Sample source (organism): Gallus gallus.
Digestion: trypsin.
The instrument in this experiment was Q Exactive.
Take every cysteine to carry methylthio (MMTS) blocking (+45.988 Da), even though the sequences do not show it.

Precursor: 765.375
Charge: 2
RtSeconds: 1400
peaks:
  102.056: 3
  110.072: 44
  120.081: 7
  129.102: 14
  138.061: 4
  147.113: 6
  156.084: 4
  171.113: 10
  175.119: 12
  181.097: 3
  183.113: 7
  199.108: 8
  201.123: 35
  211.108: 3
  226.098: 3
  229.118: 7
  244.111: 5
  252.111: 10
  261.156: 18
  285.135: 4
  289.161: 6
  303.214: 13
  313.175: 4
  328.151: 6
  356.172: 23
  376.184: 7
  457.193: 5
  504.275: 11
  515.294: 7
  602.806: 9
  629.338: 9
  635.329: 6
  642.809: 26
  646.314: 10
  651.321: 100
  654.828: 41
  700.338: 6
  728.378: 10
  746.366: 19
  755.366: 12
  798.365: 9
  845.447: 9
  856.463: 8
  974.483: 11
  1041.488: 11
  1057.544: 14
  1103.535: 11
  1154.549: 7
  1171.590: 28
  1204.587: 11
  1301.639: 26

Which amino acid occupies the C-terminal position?
K, lysine.

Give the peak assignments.
147.113	y(1)
261.156	y(2)
376.184	y(3)
504.275	y(4)
845.447	y(7)
974.483	y(8)
1103.535	y(9)
1204.587	y(10)
1301.639	y(11)
651.321	y(11)++
229.118	b(2)
1154.549	b(10)
129.102	y(1)-H2O
642.809	y(11)-NH3++
211.108	b(2)-H2O
102.056	a(1)
201.123	a(2)
171.113	int(PT-CO)
181.097	int(PT-H2O)
199.108	int(PT)
328.151	int(PTE)
457.193	int(PTEE)

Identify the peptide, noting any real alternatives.
EVPTEENQVKDNK
Confidence: confident

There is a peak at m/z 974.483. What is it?
For m/z 974.483, the assignment is y(8): the last 8 residues (ENQVKDNK), charge 1+.

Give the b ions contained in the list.
b2 and b10.

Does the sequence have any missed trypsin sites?
1 left uncut: after K10.